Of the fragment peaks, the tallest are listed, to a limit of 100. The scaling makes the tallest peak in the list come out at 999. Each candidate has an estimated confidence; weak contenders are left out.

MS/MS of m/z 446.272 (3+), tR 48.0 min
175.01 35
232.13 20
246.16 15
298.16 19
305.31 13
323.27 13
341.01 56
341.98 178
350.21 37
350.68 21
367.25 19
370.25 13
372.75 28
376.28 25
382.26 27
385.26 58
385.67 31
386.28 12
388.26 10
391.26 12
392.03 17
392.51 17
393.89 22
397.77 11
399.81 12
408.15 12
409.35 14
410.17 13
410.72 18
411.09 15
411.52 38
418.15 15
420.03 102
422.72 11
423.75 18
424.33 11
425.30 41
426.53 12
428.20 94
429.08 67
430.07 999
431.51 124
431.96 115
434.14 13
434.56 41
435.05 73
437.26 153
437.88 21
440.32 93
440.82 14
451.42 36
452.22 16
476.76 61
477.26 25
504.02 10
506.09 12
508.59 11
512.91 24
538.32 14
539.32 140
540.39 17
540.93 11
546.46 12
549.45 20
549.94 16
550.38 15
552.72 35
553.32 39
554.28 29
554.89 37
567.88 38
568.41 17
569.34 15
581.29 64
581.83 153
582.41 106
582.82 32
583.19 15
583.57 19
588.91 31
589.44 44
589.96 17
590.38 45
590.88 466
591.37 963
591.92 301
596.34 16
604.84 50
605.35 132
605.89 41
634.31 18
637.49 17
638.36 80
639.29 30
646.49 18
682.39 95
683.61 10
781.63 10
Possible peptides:
1. (+304.21)-AYVTGRPLR (90%)
Modified residues: a TMTpro tag on the N-terminus
Elemental formula: C54[13C]7H102N16[15N]2O15
Calculated monoisotopic mass: 1335.7948 Da
Source protein: Purple acid phosphatase/fibronectin domain protein (KY5_7861, A0A291QME8)
Residues: 88-96
Neutral mass: 1335.794 Da
Residues the ladder does not order: T4-R6, P7-L8
Peak annotations:
175.01: y1
350.21: y6^2+
376.28: b1
385.26: y3
440.32: p-H2O^3+
476.76: b6^2+
539.32: b2
540.39: b2 isotope
581.83: b8^2+
638.36: b3
639.29: b3 isotope
682.39: y6-NH3

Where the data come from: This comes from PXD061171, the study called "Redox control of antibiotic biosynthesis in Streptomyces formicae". The sample comes from Streptomyces formicae. Sample conditions: material: whole-cell biomass; medium: SFM agar; time: 5 days growth. Peptides were produced with trypsin as the protease. These are CID spectra acquired on Orbitrap Eclipse. Expect fragment mass errors of up to 0.5 m/z.